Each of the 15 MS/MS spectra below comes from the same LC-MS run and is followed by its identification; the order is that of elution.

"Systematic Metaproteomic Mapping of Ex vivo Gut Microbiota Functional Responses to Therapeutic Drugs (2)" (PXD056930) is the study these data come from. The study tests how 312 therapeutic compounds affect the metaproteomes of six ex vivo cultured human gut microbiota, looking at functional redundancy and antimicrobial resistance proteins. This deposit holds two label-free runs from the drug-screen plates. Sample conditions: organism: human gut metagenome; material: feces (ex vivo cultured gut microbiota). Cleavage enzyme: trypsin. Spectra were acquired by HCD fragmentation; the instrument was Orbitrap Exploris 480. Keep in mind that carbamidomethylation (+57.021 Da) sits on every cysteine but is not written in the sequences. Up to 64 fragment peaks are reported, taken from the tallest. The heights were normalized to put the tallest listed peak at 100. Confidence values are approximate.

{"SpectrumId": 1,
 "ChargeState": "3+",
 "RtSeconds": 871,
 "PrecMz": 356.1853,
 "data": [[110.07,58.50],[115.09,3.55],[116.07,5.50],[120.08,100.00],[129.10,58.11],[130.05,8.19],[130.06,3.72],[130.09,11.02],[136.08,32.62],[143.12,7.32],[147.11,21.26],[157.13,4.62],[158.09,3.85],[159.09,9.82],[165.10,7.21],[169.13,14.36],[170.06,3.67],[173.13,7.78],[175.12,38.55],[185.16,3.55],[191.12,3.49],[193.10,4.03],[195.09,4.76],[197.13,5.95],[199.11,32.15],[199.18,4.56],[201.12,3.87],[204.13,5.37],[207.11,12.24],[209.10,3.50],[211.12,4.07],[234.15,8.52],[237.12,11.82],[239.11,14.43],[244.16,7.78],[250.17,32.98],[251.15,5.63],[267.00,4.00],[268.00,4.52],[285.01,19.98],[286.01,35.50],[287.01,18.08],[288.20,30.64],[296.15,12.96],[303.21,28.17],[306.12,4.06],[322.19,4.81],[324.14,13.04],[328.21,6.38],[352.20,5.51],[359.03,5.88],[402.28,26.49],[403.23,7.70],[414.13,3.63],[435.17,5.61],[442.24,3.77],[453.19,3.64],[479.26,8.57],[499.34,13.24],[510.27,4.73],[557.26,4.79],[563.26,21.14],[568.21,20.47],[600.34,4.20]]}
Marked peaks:
110.07: imm H
175.12: y1
250.17: y4++
303.21: y2
402.28: y3
568.21: b4
499.34: y4
324.14: b2
296.15: a2
159.09: imm W
435.17: b3-H2O
158.09: y1-NH3
453.19: b3
Match: HWEDPVKR
How sure: 99%
Modifications: none
Elemental formula: C48H71N15O13
Error: -1.4 ppm
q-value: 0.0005

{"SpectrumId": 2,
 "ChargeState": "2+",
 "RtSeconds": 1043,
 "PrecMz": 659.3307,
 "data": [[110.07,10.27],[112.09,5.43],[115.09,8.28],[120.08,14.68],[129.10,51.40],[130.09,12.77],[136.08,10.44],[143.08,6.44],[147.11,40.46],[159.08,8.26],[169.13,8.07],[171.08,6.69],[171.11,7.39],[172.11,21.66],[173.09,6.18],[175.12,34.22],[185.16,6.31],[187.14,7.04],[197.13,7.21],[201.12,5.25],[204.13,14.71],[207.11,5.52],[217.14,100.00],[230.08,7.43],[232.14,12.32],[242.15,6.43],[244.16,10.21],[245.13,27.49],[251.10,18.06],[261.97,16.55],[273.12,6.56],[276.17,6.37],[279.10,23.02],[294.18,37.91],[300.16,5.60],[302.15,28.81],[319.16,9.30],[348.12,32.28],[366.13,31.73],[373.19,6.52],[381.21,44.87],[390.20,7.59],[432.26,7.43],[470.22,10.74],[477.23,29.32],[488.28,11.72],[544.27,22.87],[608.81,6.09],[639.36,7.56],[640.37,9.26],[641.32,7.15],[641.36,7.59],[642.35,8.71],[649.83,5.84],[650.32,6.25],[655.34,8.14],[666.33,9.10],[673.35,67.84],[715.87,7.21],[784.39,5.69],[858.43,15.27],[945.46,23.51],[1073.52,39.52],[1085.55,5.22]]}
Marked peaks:
217.14: a2
673.35: y7
129.10: y1-H2O
147.11: y1
1073.52: y12
477.23: y5
302.15: b3
245.13: b2
945.46: y10
858.43: y9
204.13: y2
130.09: y1-NH3
319.16: y3
159.08: internal AS
655.34: y7-H2O
169.13: internal PV-CO
390.20: y4
171.11: internal LG
197.13: internal PV
273.12: internal SGQ
373.19: b4
242.15: internal LGA
650.32: precursor-H2O++
784.39: y8-NH3
Match: MLGASGQPVSADGK
How sure: 99%
Modifications: none
Elemental formula: C54H92N16O20S
Error: +5.6 ppm
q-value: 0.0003

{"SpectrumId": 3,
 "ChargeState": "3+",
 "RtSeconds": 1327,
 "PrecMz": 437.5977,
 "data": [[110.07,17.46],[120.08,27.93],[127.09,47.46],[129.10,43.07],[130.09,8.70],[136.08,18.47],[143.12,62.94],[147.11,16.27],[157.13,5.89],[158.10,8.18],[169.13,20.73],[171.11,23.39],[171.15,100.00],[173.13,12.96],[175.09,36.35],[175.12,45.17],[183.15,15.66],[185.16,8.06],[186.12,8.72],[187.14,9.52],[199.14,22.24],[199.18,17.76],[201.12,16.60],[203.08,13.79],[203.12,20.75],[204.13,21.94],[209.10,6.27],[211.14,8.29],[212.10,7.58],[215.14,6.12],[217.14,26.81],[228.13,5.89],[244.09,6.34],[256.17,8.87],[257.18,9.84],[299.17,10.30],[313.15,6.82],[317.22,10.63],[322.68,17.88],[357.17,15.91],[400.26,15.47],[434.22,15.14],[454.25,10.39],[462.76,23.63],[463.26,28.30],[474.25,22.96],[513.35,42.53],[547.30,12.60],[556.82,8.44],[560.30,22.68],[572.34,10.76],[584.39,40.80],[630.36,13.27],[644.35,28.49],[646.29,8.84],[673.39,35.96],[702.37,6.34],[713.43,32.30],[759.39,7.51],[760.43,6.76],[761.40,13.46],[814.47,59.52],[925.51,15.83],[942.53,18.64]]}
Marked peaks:
171.15: a2
814.47: y7
175.12: y1
513.35: y4
584.39: y5
713.43: y6
463.26: y8-NH3++
462.76: y8-H2O++
199.14: b2
942.53: y8
925.51: y8-NH3
299.17: internal GLQ
257.18: y4++
256.17: b3
556.82: y10++
Match: VVGLQTEAPLKR
How sure: 99%
Modifications: none
Elemental formula: C58H103N17O17
Error: -0.4 ppm
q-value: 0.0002

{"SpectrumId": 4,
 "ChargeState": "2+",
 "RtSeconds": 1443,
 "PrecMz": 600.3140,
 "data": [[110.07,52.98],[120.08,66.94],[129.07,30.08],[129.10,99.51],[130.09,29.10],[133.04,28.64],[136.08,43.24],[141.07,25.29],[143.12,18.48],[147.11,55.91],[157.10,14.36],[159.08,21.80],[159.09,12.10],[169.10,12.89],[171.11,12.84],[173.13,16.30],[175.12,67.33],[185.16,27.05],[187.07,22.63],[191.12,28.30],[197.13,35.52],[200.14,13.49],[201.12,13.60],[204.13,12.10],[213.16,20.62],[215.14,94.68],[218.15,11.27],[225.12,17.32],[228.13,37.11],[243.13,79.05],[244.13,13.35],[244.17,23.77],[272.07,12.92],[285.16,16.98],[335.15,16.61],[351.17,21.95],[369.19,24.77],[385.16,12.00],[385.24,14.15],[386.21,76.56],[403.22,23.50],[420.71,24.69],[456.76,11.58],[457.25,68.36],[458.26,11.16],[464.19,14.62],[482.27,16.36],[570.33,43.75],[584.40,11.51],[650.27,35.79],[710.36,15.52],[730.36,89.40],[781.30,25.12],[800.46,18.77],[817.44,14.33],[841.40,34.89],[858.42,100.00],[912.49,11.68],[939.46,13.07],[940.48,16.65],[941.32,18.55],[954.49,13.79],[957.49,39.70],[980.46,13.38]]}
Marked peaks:
858.42: y7
215.14: a2
730.36: y6
243.13: b2
386.21: y3
457.25: y4
175.12: y1
570.33: y5
957.49: y8
841.40: y7-NH3
133.04: imm C(cam)
369.19: y3-NH3
225.12: b2-H2O
Match: ELVQCLAPNR
How sure: 99%
Modifications: only the fixed ones
Elemental formula: C50H86N16O16S
Error: +0.5 ppm
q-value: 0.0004

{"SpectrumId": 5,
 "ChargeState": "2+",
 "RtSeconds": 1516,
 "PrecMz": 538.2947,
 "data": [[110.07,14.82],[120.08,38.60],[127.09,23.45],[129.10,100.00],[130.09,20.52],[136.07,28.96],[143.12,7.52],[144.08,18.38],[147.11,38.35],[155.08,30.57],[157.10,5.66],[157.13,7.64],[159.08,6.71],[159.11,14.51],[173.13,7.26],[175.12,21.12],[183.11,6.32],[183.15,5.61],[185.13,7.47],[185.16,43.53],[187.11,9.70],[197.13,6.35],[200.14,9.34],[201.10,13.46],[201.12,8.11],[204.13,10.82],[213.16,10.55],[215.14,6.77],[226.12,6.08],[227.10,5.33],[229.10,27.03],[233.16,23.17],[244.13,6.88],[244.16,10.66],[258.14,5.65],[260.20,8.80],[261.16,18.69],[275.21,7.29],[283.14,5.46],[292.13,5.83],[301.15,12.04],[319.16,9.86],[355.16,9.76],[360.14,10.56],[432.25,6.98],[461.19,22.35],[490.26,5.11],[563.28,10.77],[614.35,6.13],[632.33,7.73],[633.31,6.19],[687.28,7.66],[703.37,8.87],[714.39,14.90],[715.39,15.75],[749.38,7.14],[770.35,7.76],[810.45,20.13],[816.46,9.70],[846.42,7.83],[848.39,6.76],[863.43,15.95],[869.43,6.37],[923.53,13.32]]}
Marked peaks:
129.10: y1-H2O
185.16: a2
147.11: y1
130.09: y1-NH3
863.43: y8
301.15: y3-H2O
204.13: y2
563.28: y5
213.16: b2
319.16: y3
187.11: y2-NH3
749.38: y7
Match: LVNSVMLDGK
How sure: 99%
Modifications: none
Elemental formula: C46H82N12O15S
Error: +0.5 ppm
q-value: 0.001

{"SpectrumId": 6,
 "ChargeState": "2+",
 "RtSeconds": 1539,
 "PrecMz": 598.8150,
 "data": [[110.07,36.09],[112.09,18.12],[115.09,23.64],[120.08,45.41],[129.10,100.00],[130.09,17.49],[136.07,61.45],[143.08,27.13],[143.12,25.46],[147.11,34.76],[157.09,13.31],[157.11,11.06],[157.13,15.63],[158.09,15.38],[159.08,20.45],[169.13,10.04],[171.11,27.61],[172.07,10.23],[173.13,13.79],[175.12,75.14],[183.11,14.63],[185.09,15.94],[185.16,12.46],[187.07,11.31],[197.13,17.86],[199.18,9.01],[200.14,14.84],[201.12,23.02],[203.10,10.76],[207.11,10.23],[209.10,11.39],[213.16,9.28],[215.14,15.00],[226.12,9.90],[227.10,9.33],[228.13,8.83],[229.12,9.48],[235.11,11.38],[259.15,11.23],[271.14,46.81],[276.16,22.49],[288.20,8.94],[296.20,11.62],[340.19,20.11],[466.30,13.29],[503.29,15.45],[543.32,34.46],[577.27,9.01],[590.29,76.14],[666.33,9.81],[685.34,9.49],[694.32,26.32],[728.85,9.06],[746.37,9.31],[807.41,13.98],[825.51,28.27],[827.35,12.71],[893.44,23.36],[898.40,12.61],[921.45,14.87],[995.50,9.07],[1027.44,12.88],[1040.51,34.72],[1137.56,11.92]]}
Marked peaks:
590.29: precursor-NH3++
175.12: y1
120.08: imm F
1040.51: y8
694.32: b5
893.44: y7
276.16: y2
112.09: imm R-NH3
503.29: y4
158.09: y1-NH3
921.45: b7
807.41: b6
157.11: y1-H2O
666.33: a5
746.37: y6
Match: RFFNELNTR
How sure: 99%
Modifications: none
Elemental formula: C53H81N17O15
Error: +4.7 ppm
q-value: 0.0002

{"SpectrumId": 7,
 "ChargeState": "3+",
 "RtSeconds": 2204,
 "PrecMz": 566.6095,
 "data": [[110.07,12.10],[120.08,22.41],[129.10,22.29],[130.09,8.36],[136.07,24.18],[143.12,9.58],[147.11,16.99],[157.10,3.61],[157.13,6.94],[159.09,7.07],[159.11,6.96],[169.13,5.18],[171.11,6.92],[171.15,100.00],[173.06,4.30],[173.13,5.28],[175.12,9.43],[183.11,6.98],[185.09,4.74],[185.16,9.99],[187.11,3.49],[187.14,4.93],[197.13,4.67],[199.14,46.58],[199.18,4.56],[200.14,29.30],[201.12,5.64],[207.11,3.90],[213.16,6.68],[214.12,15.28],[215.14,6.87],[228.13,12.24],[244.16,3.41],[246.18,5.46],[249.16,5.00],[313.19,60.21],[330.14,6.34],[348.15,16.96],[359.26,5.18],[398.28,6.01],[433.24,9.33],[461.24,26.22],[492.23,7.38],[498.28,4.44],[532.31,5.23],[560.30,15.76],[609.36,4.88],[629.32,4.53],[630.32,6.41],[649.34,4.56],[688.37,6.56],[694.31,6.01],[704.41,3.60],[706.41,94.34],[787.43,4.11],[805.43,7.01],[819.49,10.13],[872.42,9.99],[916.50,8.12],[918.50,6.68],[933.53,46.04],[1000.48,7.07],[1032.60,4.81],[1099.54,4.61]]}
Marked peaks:
110.07: imm H
872.42: y7
175.12: y1
492.23: y8-NH3++
1000.48: y8
159.09: imm W
1099.54: y9
629.32: y5
498.28: y4
173.06: b2
Match: DGQQAVVQGWMHSVR
How sure: 90%
Modifications: none
Elemental formula: C72H112N24O22S
Error: -2.2 ppm
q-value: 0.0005

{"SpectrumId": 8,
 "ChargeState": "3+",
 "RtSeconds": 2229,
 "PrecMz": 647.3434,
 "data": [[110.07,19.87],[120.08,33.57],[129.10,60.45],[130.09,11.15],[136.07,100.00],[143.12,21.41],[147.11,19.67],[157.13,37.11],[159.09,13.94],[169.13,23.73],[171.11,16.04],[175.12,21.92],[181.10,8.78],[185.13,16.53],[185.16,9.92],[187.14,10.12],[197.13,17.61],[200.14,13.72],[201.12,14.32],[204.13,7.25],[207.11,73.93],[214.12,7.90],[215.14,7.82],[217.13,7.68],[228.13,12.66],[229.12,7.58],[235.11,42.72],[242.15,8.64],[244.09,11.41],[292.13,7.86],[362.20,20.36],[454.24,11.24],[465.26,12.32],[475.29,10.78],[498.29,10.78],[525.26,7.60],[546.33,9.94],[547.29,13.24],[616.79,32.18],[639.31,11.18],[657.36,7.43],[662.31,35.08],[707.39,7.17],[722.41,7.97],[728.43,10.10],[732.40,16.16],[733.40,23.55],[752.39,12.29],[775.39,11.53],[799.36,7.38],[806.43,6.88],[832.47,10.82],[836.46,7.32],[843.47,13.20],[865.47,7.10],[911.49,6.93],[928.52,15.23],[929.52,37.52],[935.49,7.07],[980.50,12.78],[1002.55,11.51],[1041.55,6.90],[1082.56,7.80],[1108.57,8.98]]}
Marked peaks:
662.31: y6
175.12: y1
110.07: imm H
547.29: y5
775.39: y7
722.41: b7
836.46: b9
Match: STLLHAVGGLDTIDSGEVR
How sure: 90%
Modifications: none
Elemental formula: C82H138N24O30
Error: +3.8 ppm
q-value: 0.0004

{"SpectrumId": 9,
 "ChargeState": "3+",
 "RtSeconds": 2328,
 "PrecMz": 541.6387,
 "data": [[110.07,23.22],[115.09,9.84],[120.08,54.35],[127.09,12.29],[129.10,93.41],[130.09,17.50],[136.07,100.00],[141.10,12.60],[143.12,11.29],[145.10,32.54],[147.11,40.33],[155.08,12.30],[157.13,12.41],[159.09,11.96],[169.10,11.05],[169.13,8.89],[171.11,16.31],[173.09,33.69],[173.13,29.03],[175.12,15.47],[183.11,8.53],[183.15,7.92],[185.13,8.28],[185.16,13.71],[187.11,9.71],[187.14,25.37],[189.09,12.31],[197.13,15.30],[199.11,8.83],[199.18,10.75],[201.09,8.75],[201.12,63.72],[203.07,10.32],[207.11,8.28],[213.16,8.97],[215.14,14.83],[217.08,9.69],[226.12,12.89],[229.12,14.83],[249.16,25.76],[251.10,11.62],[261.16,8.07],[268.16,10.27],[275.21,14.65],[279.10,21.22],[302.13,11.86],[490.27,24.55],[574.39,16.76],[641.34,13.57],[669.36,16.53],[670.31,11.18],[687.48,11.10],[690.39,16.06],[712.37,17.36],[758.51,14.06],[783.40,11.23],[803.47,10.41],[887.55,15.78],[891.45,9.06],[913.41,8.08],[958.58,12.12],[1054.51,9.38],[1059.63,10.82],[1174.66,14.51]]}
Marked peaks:
136.07: imm Y
129.10: y1-H2O
147.11: y1
173.09: b2
145.10: a2
130.09: y1-NH3
574.39: y5
669.36: y12++
887.55: y8
275.21: y2
1174.66: y11
758.51: y7
155.08: b2-H2O
958.58: y9
302.13: internal TAE
687.48: y6
1059.63: y10
268.16: b3-H2O
Match: ATLYDTAEAISLVKK
How sure: 99%
Modifications: none
Elemental formula: C73H123N17O24
Error: +1.0 ppm
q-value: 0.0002

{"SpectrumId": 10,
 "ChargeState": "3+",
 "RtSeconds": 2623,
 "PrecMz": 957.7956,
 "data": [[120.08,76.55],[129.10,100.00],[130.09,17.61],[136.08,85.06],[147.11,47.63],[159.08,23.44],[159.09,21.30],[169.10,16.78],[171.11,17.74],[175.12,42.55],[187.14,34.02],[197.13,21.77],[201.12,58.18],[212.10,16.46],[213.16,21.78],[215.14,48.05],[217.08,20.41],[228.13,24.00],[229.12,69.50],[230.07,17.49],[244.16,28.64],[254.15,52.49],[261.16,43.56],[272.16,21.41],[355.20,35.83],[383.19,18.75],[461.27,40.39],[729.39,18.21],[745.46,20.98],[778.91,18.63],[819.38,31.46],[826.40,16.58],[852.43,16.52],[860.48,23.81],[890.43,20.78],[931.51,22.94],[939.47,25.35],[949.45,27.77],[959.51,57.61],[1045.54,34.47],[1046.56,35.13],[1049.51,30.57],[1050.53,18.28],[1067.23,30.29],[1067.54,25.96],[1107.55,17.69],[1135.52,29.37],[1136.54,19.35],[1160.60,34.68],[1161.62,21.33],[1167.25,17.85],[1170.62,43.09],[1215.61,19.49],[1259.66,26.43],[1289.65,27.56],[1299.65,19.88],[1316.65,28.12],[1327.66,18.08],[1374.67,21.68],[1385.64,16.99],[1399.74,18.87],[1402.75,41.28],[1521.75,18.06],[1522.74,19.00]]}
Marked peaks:
129.10: y1-H2O
120.08: imm F
254.15: b3-H2O
147.11: y1
261.16: y3
461.27: y5
355.20: b4-H2O
244.16: a3
228.13: internal IGG
860.48: y9
159.08: b2
931.51: y10
272.16: b3
1521.75: y15
130.09: y1-NH3
230.07: internal GDG
Match: GTLTDNGDGTATFVM[Oxidation]DTLNAGDKVSIGGK
How sure: 90%
Modifications: oxidation on M15
Elemental formula: C119H195N33O47S
Error: +1.6 ppm
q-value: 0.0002

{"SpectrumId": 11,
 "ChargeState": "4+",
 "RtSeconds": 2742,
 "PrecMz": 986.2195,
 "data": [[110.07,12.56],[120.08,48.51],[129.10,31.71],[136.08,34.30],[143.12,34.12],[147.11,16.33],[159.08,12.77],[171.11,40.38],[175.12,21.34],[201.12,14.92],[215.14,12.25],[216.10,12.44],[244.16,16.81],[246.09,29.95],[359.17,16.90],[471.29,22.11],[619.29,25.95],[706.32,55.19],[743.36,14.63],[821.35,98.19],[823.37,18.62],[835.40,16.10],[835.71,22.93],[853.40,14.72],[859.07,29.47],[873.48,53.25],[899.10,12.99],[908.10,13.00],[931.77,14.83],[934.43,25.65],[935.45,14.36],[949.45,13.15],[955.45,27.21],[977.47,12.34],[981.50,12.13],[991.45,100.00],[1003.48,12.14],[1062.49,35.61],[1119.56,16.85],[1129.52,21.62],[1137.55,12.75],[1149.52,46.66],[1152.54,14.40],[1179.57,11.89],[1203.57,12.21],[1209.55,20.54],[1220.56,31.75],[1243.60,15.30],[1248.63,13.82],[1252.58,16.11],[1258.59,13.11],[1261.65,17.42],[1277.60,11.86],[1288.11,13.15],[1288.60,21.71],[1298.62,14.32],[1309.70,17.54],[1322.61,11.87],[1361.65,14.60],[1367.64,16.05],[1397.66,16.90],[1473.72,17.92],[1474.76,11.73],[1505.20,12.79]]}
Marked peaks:
991.45: y9
821.35: y7
706.32: y6
120.08: imm F
1149.52: y11
171.11: b2
1062.49: y10
143.12: a2
1220.56: y12
859.07: b23+++
619.29: y5
934.43: y8
175.12: y1
1209.55: b11
244.16: a3
1252.58: b22++
835.40: b22+++
1367.64: y13
1243.60: b22-H2O++
931.77: b25+++
743.36: b7
1361.65: b24++
1288.11: b23++
908.10: b24+++
159.08: internal AS
1137.55: b20++
110.07: imm H
216.10: internal SAG
215.14: internal LT
1003.48: b28+++
1179.57: b21-NH3++
1322.61: b12
Match: VATDINEHVDDINKACDLHLTEAFASAGLDSGSNWR
How sure: 90%
Modifications: only the fixed ones
Elemental formula: C167H257N49O60S
Error: +5.1 ppm
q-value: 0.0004

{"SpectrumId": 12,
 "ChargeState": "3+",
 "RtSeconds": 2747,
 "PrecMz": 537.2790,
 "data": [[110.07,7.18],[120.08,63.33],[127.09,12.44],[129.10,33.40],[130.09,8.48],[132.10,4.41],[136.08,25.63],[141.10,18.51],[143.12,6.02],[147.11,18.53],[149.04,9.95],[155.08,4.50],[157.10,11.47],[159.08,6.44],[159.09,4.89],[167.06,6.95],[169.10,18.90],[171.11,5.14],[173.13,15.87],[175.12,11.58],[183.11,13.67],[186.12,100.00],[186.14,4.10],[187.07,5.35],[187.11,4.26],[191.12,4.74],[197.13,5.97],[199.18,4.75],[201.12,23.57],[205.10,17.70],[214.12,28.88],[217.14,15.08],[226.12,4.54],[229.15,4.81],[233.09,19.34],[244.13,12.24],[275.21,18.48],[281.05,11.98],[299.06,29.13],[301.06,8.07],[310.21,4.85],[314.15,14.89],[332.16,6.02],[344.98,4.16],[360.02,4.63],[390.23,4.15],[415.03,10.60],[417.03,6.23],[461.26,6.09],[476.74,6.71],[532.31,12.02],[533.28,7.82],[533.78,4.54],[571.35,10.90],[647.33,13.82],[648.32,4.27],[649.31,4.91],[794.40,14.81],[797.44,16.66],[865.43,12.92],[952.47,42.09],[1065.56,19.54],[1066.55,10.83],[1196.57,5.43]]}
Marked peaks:
186.12: a2
120.08: imm F
952.47: y9
129.10: y1-H2O
214.12: b2
201.12: internal VT
1065.56: y10
233.09: internal TM
147.11: y1
275.21: y2
205.10: internal TM-CO
173.13: internal VT-CO
314.15: internal VTM-H2O
794.40: y7
647.33: y6
183.11: internal VT-H2O
865.43: y8
244.13: internal DK
532.31: y5
130.09: y1-NH3
533.28: y10++
476.74: y9++
159.08: internal SA
461.26: y4
332.16: internal VTM
1196.57: y11
187.07: internal DA
187.11: y3-NH3++
390.23: y3
Match: NVVTMLSAFDAADKK
How sure: 99%
Modifications: none
Elemental formula: C70H116N18O23S
Error: -1.8 ppm
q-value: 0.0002

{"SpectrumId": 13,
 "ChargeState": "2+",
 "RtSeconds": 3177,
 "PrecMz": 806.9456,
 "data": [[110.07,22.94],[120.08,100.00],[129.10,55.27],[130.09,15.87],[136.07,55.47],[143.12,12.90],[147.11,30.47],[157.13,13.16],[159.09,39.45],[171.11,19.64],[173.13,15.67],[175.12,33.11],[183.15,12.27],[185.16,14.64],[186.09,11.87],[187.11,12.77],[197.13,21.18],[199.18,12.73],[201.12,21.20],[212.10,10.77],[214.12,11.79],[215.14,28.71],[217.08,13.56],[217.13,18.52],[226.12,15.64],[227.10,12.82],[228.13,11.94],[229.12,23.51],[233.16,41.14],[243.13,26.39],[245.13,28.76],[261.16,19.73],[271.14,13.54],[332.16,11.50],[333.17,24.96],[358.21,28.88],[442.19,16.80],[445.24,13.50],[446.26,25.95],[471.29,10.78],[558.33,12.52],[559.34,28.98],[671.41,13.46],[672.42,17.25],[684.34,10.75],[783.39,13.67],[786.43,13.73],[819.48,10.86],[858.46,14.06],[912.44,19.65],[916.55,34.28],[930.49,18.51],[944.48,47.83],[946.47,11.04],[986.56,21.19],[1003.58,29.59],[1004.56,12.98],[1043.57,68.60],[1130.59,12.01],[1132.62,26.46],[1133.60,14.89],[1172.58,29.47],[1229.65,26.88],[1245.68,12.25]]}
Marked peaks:
1043.57: y10
159.09: imm W
175.12: y1
1229.65: y11
986.56: y9
171.11: b2
786.43: y7
671.41: y6
143.12: a2
Match: IGVNWGSLDQALLAR
How sure: 99%
Modifications: none
Elemental formula: C72H117N21O21
Error: +2.1 ppm
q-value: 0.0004

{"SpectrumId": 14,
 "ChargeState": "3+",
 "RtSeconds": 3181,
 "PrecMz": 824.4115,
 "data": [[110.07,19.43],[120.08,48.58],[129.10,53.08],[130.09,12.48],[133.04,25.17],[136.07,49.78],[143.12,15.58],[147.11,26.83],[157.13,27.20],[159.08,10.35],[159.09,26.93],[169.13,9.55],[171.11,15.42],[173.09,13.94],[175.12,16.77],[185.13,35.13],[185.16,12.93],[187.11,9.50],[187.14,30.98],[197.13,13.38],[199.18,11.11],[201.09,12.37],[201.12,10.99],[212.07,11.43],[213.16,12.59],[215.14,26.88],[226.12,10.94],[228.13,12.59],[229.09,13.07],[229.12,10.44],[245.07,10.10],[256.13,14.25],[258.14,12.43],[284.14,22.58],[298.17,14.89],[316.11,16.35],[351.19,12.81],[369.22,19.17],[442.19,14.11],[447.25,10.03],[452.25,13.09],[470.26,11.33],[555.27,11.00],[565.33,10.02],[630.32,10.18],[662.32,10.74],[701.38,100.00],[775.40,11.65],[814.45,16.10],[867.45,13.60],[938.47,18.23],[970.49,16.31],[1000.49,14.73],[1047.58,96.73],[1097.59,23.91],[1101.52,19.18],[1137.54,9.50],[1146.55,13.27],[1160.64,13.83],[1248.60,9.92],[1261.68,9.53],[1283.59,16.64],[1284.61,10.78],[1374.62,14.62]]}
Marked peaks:
701.38: y7
129.10: y1-H2O
120.08: imm F
159.09: imm W
147.11: y1
133.04: imm C(cam)
1097.59: y10
110.07: imm H
1101.52: b9
814.45: y8
298.17: internal IPS
1374.62: b11
442.19: internal PSAGE
229.09: b2
351.19: y7++
130.09: y1-NH3
212.07: b2-NH3
555.27: internal PSAGEL
Match: NNTCFIHLTLCPWIPSAGELK
How sure: 90%
Modifications: only the fixed ones
Elemental formula: C111H171N29O31S2
Error: -0.4 ppm
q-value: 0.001

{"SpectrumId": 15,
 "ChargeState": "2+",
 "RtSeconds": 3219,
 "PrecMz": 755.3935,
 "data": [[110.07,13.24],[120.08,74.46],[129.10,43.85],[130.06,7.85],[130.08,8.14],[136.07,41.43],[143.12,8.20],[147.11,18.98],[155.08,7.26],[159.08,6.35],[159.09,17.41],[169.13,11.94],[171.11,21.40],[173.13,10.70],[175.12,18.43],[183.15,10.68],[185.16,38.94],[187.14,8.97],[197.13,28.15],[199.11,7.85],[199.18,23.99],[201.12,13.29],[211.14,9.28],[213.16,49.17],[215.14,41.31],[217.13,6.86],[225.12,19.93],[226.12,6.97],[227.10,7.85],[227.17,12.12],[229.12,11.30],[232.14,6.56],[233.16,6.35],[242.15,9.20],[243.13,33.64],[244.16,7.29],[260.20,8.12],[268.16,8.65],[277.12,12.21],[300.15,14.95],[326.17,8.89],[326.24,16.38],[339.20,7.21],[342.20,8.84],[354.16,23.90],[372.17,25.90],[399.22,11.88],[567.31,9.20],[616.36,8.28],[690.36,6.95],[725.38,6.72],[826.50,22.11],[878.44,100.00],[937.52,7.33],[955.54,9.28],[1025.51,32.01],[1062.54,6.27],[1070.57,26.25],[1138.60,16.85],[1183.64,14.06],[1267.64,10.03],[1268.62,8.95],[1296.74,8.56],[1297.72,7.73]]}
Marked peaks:
878.44: y7
120.08: imm F
136.07: imm Y
215.14: a2
243.13: b2
1025.51: y8
372.17: b3
354.16: b3-H2O
171.11: internal PT-CO
225.12: b2-H2O
175.12: y1
159.09: imm W
1138.60: y9
1267.64: y10
199.11: internal PT
232.14: y2
Match: ELELFPTWYVGR
How sure: 99%
Modifications: none
Elemental formula: C73H104N16O19
Error: +4.0 ppm
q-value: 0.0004